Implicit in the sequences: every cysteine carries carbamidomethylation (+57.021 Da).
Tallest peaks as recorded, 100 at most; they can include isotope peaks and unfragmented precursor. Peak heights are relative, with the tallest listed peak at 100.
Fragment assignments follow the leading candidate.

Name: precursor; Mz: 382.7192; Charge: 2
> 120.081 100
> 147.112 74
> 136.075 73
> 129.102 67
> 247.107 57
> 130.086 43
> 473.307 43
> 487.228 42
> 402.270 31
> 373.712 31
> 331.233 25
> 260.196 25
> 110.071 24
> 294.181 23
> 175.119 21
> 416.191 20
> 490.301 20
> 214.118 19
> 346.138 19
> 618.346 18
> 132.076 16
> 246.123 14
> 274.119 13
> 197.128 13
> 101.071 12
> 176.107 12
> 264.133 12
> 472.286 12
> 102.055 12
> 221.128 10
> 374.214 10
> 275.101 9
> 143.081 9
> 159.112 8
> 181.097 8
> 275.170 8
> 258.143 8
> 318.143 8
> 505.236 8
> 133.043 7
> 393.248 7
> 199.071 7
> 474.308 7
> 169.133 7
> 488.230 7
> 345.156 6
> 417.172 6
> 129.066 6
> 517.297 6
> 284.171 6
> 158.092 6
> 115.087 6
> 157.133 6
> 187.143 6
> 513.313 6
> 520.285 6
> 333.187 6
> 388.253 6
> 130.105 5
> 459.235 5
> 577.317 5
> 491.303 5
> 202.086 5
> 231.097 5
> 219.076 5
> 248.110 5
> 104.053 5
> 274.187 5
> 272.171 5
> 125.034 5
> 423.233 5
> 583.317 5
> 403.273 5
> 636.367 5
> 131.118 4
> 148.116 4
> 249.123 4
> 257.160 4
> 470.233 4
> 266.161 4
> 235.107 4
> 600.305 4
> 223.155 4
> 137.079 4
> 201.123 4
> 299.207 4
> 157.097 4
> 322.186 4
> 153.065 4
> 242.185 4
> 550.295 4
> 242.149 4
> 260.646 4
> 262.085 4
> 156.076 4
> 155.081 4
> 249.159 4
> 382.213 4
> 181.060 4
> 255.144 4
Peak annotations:
- 101.071: a1
- 129.102: y1-H2O
- 130.086: y1-NH3
- 130.105: y1-H2O 13C
- 136.075: imm. Y
- 137.079: imm. Y 13C
- 147.112: y1
- 148.116: y1 13C
- 214.118: internal AAA
- 242.185: y2-H2O
- 260.196: y2
- 264.133: a2
- 274.119: b2-H2O
- 275.101: b2-NH3
- 331.233: y3
- 345.156: b3-H2O
- 346.138: b3-NH3
- 373.712: prec-H2O²⁺
- 374.214: prec-H2O²⁺ 13C
- 402.270: y4
- 403.273: y4 13C
- 416.191: b4-H2O
- 417.172: b4-NH3
- 473.307: y5
- 474.308: y5 13C
- 487.228: b5-H2O
- 488.230: b5-H2O 13C
- 505.236: b5
- 636.367: y6
Candidates, best first:
- QYAAALK | 99%
Elemental formula: C35H57N9O10 | Calculated monoisotopic mass: 763.4228 Da | Precursor error: +1.3 ppm | Matched intensity: 49% | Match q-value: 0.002 | Protein match: Uncharacterized protein LOC116307005 (LOC116307005, A0A6P8J4T9) | Position in protein: 6203-6209 | Stretches of unproven order: none

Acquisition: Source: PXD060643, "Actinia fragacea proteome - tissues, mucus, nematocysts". The sample originates from Actinia fragacea. Experimental condition: material: nematocysts; extract: SDT buffer protein extract, trypsin digest. enzyme=trypsin. Source instrument: Q Exactive HF.